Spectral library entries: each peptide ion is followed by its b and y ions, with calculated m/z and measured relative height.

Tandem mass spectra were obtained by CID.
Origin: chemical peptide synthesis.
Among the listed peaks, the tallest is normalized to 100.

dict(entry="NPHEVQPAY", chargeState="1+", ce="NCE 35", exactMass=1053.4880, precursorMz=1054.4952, mz=np.array([349.162, 350.171, 478.204, 478.230, 577.273, 577.298, 705.331, 706.341, 802.384, 843.400, 873.421, 940.452]), ab=np.array([1, 3, 3, 3, 5, 5, 17, 2, 1, 100, 4, 4]), ann=["b3", "y3", "b4", "y4", "b5", "y5", "b6", "y6", "b7", "y7", "b8", "y8"])

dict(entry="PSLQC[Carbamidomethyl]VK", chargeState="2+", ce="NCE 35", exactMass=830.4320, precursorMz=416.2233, mz=np.array([147.113, 185.092, 246.181, 267.639, 298.176, 324.181, 367.697, 406.212, 426.235, 534.270, 586.265, 647.354, 685.334, 734.387]), ab=np.array([8, 27, 3, 1, 5, 2, 1, 20, 8, 32, 6, 93, 10, 100]), ann=["y1", "b2", "y2", "y4++", "b3", "y5++", "y6++", "y3", "b4", "y4", "b5", "y5", "b6", "y6"])

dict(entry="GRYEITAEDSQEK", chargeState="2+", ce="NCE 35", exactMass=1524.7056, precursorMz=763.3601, mz=np.array([214.130, 276.155, 368.161, 377.193, 396.206, 404.214, 454.204, 460.727, 491.246, 506.236, 518.241, 561.757, 575.267, 606.273, 619.320, 625.786, 720.367, 734.849, 735.316, 791.405, 806.353, 907.400, 920.447, 1020.484, 1035.474, 1122.506, 1149.527, 1250.565, 1312.590, 1379.607]), ab=np.array([1, 6, 1, 1, 1, 2, 1, 3, 53, 25, 1, 3, 1, 20, 22, 1, 15, 3, 9, 18, 12, 21, 39, 20, 100, 15, 5, 28, 10, 34]), ann=["b2", "y2", "y6++", "b3", "b7++", "y3", "y8++", "b8++", "y4", "b4", "b9++", "b10++", "y10++", "y5", "b5", "b11++", "b6", "y12++", "y6", "b7", "y7", "y8", "b8", "y9", "b9", "b10", "y10", "b11", "y11", "b12"])